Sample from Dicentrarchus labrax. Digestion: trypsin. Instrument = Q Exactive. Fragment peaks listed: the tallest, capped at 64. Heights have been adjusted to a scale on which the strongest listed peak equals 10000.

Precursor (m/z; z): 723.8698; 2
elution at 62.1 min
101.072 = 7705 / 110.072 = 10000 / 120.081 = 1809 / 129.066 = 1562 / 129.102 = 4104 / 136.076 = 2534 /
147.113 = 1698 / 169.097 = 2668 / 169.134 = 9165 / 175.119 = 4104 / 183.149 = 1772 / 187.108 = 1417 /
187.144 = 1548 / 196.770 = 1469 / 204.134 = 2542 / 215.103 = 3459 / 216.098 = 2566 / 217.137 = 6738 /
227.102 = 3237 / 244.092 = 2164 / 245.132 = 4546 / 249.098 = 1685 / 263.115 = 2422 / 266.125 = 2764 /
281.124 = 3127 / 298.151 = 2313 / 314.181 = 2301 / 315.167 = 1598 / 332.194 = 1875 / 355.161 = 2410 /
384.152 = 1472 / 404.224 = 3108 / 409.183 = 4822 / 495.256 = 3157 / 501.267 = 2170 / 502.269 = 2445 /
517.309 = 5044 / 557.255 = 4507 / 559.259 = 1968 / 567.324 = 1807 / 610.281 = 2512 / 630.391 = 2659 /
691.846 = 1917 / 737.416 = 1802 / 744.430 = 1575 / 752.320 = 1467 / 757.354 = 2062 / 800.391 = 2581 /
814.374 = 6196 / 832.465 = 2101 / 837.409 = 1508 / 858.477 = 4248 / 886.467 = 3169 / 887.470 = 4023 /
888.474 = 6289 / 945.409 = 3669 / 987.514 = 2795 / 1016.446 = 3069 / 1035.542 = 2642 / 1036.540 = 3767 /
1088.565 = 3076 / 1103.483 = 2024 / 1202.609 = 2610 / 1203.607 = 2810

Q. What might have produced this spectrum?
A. LMNTENNLLQTR
Certainty: very high
Other possibilities: none

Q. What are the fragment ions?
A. 101.072 imm. Q, 217.137 a2, 517.309 y4, 245.132 b2, 858.477 y7, 175.119 y1, 404.224 y3, 1088.565 y9, 1203.607 y10+i, 987.514 y8, 630.391 y5, 1202.609 y10, 744.430 y6